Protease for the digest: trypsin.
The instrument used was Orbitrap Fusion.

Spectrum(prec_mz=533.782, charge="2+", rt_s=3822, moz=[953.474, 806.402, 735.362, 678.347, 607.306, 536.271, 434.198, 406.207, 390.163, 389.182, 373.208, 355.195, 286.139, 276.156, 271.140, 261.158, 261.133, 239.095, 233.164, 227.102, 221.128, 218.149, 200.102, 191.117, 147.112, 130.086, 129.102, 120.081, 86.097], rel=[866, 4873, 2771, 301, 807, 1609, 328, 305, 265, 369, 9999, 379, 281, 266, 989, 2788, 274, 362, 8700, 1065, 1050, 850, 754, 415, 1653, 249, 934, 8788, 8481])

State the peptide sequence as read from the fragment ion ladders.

The 2+ precursor at m/z 533.782 corresponds to a neutral mass of 1065.549 Da.

y fragments, read from the C-terminus, starting with one water and one proton (19.018):
y1 147.112: +128.094 = K
y2 276.156: +129.044 = E
y3 373.208: +97.052 = P
y4 536.271: +163.063 = Y
y5 607.306: +71.035 = A
y6 678.347: +71.041 = A
y7 735.362: +57.015 = G
y8 806.402: +71.040 = A
y9 953.474: +147.072 = F
From the final y ion to the full peptide (MH+): 113.08 = L/I

Answer: the peptide is LFAGAAYPEK, with calculated mass 1065.549 Da. The masses do not tell L from I, so that choice is not read from the ladders.

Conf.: 99%
Ions assigned:
y3	373.208
imm. F	120.081
a2	233.164
imm. L/I	86.097
y8	806.402
b2	261.158
y7	735.362
y1	147.112
y4	536.271
internal PE	227.102
internal AGAA	271.140
y1-H2O	129.102
y9	953.474
y5	607.306
internal AGA	200.102
y3-H2O	355.195
y6	678.347
y2	276.156
internal YPE	390.163
y1-NH3	130.086